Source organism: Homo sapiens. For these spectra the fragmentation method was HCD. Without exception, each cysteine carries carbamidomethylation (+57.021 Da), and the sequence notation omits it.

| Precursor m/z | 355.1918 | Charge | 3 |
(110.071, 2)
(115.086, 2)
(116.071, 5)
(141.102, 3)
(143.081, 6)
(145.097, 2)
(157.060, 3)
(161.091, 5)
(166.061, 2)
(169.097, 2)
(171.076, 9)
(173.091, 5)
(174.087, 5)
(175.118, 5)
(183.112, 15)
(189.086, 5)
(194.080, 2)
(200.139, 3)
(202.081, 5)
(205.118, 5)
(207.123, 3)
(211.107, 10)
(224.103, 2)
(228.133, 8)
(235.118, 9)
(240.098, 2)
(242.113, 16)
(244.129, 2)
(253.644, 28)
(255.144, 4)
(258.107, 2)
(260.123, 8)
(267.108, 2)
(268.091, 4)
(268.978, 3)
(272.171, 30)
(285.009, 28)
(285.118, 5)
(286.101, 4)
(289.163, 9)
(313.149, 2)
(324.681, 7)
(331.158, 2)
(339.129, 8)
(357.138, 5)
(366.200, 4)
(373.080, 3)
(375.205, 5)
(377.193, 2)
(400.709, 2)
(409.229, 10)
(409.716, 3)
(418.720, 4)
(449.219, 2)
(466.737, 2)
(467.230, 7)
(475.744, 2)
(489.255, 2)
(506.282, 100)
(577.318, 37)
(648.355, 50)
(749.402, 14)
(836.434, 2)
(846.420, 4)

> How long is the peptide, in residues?
Residue count: 10.

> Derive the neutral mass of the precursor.
It comes to 1062.554 Da, via (m/z − 1.00728) × 3.

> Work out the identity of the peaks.
y4 at 506.28, y6 at 648.36, y5 at 577.32, y2 at 272.17, y4 2+ at 253.64, int. STA-H2O at 242.11, y7 at 749.40, b2-NH3 at 211.11, y3 at 409.23, int. PH at 235.12, y5 2+ at 289.16, int. ST-H2O at 171.08, b2 at 228.13, int. STA at 260.12, y9-NH3 2+ at 467.23, y6 2+ at 324.68, int. AA at 143.08, int. NS at 202.08, int. ST at 189.09, y3 2+ at 205.12, int. ST-CO at 161.09, y1 at 175.12, int. NS-CO at 174.09, y7 2+ at 375.21, int. TA at 173.09, y2-NH3 at 255.14, y8 2+ at 418.72, y7-H2O 2+ at 366.20, int. PH-CO at 207.12, a2 at 200.14, int. AP-CO at 141.10, y8-H2O 2+ at 409.72, immonium H at 110.07, int. TA-CO at 145.10, y9-H2O 2+ at 466.74, y4-NH3 at 489.26, int. TAA at 244.13, int. STAA at 331.16, int. AA-CO at 115.09, y8 at 836.43, int. AP at 169.10, int. AAPH at 377.19, y9 2+ at 475.74

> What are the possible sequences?
1) LNSTAAPHPR (99%)

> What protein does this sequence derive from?
Snurportin-1 (SNUPN, O95149), residues 18 to 27.

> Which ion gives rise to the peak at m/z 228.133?
The annotation at m/z 228.133 is b2, which stands for the first 2 residues (LN), charge 1+.